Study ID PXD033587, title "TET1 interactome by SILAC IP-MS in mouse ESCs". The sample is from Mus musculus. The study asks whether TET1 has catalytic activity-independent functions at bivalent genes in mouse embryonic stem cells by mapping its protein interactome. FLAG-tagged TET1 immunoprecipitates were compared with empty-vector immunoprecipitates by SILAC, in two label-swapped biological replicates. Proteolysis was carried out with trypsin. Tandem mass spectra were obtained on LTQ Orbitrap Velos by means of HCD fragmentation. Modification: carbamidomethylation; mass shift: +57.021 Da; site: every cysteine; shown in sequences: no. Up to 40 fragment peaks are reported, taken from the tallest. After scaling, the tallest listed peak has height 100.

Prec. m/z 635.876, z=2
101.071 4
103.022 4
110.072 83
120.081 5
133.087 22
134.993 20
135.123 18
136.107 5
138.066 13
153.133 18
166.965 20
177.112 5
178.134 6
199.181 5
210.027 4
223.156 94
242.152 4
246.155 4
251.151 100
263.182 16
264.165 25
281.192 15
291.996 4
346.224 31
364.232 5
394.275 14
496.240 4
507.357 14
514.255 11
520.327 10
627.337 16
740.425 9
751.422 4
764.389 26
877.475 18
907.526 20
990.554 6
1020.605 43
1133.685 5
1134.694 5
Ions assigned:
- imm. Q, 101.071
- imm. H, 110.072
- y1-H2O, 135.123
- y1-NH3, 136.107
- y1, 153.133
- a2, 223.156
- int(LQ), 242.152
- b2, 251.151
- y2-H2O, 263.182
- y2-NH3, 264.165
- y2, 281.192
- b3-H2O, 346.224
- b3, 364.232
- y3, 394.275
- y4, 507.357
- b5, 520.327
- y6, 751.422
- b7, 764.389
- b8, 877.475
- y8, 907.526
- b9, 990.554
- y9, 1020.605
- y10, 1133.685
- y10 iso1, 1134.694
Hits:
* HLLGVEDLLQK(+6) (prob. 0.99)
Elemental formula: C51[13C]6H97N15O17 | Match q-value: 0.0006 | From protein: Spectrin beta chain, non-erythrocytic 1 (Sptbn1, Q62261) | Residues: 559-569 | Species: Mus musculus | Order not fixed by the main ion series: G4-V5, E6-D7